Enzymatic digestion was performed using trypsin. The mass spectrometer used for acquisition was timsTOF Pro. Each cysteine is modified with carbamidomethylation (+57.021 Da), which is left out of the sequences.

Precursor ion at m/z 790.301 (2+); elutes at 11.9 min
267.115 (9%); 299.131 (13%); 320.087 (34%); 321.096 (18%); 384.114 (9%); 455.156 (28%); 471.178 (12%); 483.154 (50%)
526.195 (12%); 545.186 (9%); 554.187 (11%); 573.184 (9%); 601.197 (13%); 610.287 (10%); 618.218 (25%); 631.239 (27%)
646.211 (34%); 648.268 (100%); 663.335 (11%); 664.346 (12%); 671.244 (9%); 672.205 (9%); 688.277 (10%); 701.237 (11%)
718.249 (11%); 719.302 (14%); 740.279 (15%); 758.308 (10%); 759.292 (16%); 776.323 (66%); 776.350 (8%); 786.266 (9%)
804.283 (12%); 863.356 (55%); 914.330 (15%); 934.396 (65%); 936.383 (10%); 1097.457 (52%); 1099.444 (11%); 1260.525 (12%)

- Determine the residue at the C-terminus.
  Arginine (R)

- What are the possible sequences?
  GM(ox)DYYASGAPCTDR [0.99]

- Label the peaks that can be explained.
  648.268: y5, 719.302: y6, 776.323: y7, 863.356: y8, 934.396: y9, 1097.457: y10, 1260.525: y11, 688.277: y12++, 320.087: b3, 483.154: b4, 646.211: b5, 804.283: b7, 631.239: y5-NH3, 758.308: y7-H2O, 759.292: y7-NH3, 740.279: b7-CH4SO, 786.266: b7-H2O, 914.330: b9-H2O, 455.156: a4, 618.218: a5

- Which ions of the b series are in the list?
  b3, b4, b5 and b7.

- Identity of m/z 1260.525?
  Assignment for m/z 1260.525: y11, i.e. the last 11 residues (YYASGAPCTDR), charge 1+.